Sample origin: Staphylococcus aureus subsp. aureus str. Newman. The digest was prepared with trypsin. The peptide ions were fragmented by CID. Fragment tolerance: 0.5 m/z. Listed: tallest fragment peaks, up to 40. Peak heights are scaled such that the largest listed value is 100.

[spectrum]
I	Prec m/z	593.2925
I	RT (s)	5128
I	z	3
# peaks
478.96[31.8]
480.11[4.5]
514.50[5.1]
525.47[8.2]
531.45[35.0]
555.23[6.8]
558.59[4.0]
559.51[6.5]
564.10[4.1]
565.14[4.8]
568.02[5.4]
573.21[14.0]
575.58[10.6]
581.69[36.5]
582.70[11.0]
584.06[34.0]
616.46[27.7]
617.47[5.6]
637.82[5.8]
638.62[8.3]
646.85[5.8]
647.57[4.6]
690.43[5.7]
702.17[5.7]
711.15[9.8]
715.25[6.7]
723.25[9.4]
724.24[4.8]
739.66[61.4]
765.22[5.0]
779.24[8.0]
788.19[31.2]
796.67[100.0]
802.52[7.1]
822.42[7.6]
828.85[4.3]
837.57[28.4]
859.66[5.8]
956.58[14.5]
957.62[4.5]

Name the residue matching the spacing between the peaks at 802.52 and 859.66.
They sit 57.14 apart, and that matches glycine (G) (residue mass 57.02).

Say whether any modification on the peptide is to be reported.
None to report.

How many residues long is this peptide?
Number of residues: 17.

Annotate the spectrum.
478.96 y9²⁺
514.50 y10²⁺
531.45 y15³⁺
559.51 y5
581.69 b11²⁺
616.46 y6
617.47 y6 M+1
646.85 y12²⁺
711.15 y13²⁺
739.66 y14²⁺
796.67 y15²⁺
802.52 y7
822.42 b8
859.66 y8
956.58 y9
957.62 y9 M+1

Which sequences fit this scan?
DANGQQHAPGWGLDALK, almost certain, 99%

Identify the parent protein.
Uncharacterized protein (NWMN_0347, A0A0H3K6W6), residues 149 to 165.

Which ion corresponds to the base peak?
That's y15²⁺ at m/z 796.67, in other words the last 15 residues (NGQQHAPGWGLDALK), charge 2+.

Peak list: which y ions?
y5, y6, y7, y8, y9, y10, y12, y13, y14 and y15.

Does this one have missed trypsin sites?
None were missed.